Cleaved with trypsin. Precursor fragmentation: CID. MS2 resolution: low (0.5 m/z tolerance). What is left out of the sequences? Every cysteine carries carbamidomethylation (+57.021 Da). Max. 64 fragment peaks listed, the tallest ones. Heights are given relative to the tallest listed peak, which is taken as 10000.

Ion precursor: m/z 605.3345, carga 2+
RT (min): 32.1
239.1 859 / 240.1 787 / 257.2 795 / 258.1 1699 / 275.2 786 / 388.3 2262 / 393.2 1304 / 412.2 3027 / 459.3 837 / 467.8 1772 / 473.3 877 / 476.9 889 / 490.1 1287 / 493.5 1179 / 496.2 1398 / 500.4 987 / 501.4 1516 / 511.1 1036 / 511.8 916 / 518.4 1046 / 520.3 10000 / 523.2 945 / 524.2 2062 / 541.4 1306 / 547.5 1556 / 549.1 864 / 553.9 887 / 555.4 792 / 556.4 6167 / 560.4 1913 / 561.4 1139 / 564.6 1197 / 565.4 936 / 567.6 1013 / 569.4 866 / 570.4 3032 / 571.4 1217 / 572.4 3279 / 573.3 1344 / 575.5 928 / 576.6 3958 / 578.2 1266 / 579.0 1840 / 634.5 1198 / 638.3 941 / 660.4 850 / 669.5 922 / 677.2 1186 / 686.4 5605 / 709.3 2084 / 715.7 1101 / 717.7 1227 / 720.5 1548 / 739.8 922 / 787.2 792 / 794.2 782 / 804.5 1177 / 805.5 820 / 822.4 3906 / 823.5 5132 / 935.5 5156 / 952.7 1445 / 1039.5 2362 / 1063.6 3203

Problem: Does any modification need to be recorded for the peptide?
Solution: None.

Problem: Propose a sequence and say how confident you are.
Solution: GLSEHNALLQK
Match probability: 0.99

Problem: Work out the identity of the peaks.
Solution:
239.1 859 ? / 240.1 787 ? / 257.2 795 y2-H2O+ / 258.1 1699 b3+ / 275.2 786 y2+ / 388.3 2262 y3+ / 393.2 1304 ? / 412.2 3027 y7++ / 459.3 837 ? / 467.8 1772 ? / 473.3 877 ? / 476.9 889 y8++ / 490.1 1287 ? / 493.5 1179 ? / 496.2 1398 ? / 500.4 987 ? / 501.4 1516 y4+ / 511.1 1036 ? / 511.8 916 ? / 518.4 1046 ? / 520.3 10000 y9++ / 523.2 945 ? / 524.2 2062 b5+ / 541.4 1306 ? / 547.5 1556 ? / 549.1 864 ? / 553.9 887 ? / 555.4 792 y5-NH3+ / 556.4 6167 ? / 560.4 1913 ? / 561.4 1139 ? / 564.6 1197 ? / 565.4 936 ? / 567.6 1013 ? / 569.4 866 ? / 570.4 3032 ? / 571.4 1217 ? / 572.4 3279 y5+ / 573.3 1344 y5+ iso1 / 575.5 928 ? / 576.6 3958 ? / 578.2 1266 ? / 579.0 1840 ? / 634.5 1198 ? / 638.3 941 b6+ / 660.4 850 ? / 669.5 922 ? / 677.2 1186 ? / 686.4 5605 y6+ / 709.3 2084 b7+ / 715.7 1101 ? / 717.7 1227 ? / 720.5 1548 ? / 739.8 922 ? / 787.2 792 ? / 794.2 782 ? / 804.5 1177 b8-H2O+ / 805.5 820 ? / 822.4 3906 b8+ / 823.5 5132 y7+ / 935.5 5156 b9+ / 952.7 1445 y8+ / 1039.5 2362 y9+ / 1063.6 3203 b10+

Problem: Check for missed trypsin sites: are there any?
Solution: No missed cleavages.

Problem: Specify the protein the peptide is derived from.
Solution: Voltage-dependent N-type calcium channel subunit alpha-1B (Cacna1b, O55017, Mus musculus), residues 2219 to 2229 (shared; other genes: 2).

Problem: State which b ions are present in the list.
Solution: b3, b5, b6, b7, b8, b9 and b10.

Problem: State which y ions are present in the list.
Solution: y2, y3, y4, y5, y6, y7, y8 and y9.